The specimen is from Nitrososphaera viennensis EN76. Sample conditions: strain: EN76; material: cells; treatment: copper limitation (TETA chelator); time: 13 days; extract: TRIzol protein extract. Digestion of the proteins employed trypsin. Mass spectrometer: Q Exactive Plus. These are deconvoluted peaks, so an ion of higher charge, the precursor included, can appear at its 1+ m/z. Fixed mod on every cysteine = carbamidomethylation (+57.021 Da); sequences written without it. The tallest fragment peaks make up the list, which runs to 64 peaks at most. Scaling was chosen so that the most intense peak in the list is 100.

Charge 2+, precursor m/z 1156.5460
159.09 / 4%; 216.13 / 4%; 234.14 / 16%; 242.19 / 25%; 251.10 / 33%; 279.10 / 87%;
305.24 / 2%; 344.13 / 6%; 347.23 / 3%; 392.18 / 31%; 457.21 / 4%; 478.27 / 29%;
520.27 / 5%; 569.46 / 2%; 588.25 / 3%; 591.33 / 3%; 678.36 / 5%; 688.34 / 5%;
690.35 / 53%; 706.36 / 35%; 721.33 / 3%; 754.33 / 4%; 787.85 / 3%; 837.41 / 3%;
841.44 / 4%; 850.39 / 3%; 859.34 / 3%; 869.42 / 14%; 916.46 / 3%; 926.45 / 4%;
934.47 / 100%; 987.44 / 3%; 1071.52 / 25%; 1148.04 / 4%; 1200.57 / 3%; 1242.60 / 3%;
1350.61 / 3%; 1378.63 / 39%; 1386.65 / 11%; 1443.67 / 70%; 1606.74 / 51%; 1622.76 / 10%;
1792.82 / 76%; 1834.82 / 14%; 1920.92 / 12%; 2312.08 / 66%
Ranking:
1. DYIKWYGWEHPFPDMLSK (prob. 99%)
Modifications: none; Molecular formula: C112H150N24O28S; Calculated monoisotopic mass: 2311.0772 Da; Matched intensity: 96%; Bond coverage: 14 of 17; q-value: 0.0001; Source protein: Putative [LysW]-L-2-aminoadipate/[LysW]-L-glutamate phosphate reductase (argC, A0A060HRX8); Observed mass: 2311.077 Da; Order not fixed by the main ion series: D1-Y2, P13-D14, S17-K18
Fragment annotation:
159.09 / 4% "immonium W"; 216.13 / 4% "y2-H2O"; 234.14 / 16% "y2"; 242.19 / 25% "IK internal"; 251.10 / 33% "a2"; 279.10 / 87% "b2";
305.24 / 2% "unassigned"; 344.13 / 6% "PDM internal"; 347.23 / 3% "y3"; 392.18 / 31% "b3"; 457.21 / 4% "PFPD internal"; 478.27 / 29% "y4";
520.27 / 5% "b4"; 569.46 / 2% "unassigned"; 588.25 / 3% "PFPDM internal"; 591.33 / 3% "YIKW internal"; 678.36 / 5% "a5"; 688.34 / 5% "b5-H2O";
690.35 / 53% "y6"; 706.36 / 35% "b5"; 721.33 / 3% "unassigned"; 754.33 / 4% "unassigned"; 787.85 / 3% "unassigned"; 837.41 / 3% "y7";
841.44 / 4% "unassigned"; 850.39 / 3% "unassigned"; 859.34 / 3% "unassigned"; 869.42 / 14% "b6"; 916.46 / 3% "y8-H2O"; 926.45 / 4% "b7";
934.47 / 100% "y8"; 987.44 / 3% "unassigned"; 1071.52 / 25% "y9"; 1148.04 / 4% "p-NH3++"; 1200.57 / 3% "y10"; 1242.60 / 3% "unassigned";
1350.61 / 3% "unassigned"; 1378.63 / 39% "b10"; 1386.65 / 11% "y11"; 1443.67 / 70% "y12"; 1606.74 / 51% "y13"; 1622.76 / 10% "b12";
1792.82 / 76% "y14"; 1834.82 / 14% "b14"; 1920.92 / 12% "y15"; 2312.08 / 66% "p"